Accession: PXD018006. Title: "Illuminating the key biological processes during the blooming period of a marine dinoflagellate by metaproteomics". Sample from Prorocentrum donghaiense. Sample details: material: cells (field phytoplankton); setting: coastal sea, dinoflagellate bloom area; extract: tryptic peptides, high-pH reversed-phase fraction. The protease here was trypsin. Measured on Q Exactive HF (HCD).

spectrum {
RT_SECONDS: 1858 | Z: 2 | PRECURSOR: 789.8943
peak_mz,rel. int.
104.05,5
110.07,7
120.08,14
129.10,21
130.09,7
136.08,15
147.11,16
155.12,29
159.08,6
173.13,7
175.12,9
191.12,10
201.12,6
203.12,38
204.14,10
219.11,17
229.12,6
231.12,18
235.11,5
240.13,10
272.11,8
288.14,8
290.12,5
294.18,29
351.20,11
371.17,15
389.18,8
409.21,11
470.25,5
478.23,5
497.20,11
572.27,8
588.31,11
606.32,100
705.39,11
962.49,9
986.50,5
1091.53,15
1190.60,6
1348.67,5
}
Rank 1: VMGTVEEQVPGTFGK
Chance of being right: 0.99
PTMs: none
Elemental formula: C69H111N17O23S
Intensity explained: 68%
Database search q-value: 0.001
Neutral mass: 1577.774 Da
Fragment matches: 104.05 is immonium M, 120.08 is immonium F, 129.10 is y1-H2O, 130.09 is y1-NH3, 147.11 is y1, 159.08 is GT internal, 173.13 is TV-CO internal, 201.12 is TV internal, 203.12 is a2, 204.14 is y2, 229.12 is VE internal, 231.12 is b2, 272.11 is MGT-H2O internal, 288.14 is b3, 290.12 is MGT internal, 351.20 is y3, 371.17 is b4-H2O, 389.18 is b4, 470.25 is b5-H2O, 588.31 is y6-H2O, 606.32 is y6, 705.39 is y7, 962.49 is y9, 1091.53 is y10, 1190.60 is y11, 1348.67 is y13